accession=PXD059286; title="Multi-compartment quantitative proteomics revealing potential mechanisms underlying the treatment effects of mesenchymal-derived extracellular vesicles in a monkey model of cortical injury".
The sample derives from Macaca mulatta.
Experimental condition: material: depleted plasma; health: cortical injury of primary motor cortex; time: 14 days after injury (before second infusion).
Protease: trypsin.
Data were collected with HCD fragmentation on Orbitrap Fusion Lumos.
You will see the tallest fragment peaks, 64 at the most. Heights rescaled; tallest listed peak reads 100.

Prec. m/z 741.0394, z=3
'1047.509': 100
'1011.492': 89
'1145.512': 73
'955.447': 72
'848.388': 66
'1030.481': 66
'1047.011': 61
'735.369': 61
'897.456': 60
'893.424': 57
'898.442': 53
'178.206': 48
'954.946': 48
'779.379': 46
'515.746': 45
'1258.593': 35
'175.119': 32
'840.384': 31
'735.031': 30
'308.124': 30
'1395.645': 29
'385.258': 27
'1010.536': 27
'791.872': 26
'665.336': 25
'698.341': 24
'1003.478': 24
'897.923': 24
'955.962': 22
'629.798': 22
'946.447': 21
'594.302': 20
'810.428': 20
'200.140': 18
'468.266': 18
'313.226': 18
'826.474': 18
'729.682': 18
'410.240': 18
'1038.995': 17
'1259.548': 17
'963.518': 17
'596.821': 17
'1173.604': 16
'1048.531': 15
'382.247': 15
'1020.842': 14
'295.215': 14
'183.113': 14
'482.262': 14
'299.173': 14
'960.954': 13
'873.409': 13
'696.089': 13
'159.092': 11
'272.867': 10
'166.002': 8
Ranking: {"KALNVNWHIDHNNAYQQR": "99%"}
PTMs: none; Precursor mass error: +1.2 ppm; Intensity explained: 68%; Organism: Macaca mulatta; Neutral mass: 2220.096 Da; Order taken from the database: N6-W7, Y15-Q17
Fragment annotation: 1047.509 is y17++ iso1, 1011.492 is y16++, 1145.512 is y9+, 955.447 is y15++ iso1, 848.388 is y13++, 1030.481 is y8+, 1047.011 is y17++, 735.369 is precursor-NH3+++, 893.424 is y7+, 954.946 is y15++, 779.379 is y6+, 515.746 is y8++, 1258.593 is y10+, 175.119 is y1+, 735.031 is precursor-H2O+++, 1395.645 is y11+, 665.336 is y5+, 698.341 is y17+++, 897.923 is y14++, 629.798 is y10++, 946.447 is y15-NH3++, 594.302 is y4+, 200.140 is b2+, 313.226 is b3+, 410.240 is b4-NH3+, 963.518 is b8+, 1173.604 is b10-H2O+, 295.215 is b3-H2O+, 183.113 is b2-NH3+, 482.262 is b8++, 299.173 is internal ALN, 159.092 is W immonium
Another precursor seems to contribute: SGYYLSSNSHPLR (2+), giving 308.124 is b3+, 385.258 is y3+, 810.428 is y7+, 897.456 is y8+, 1010.536 is y9+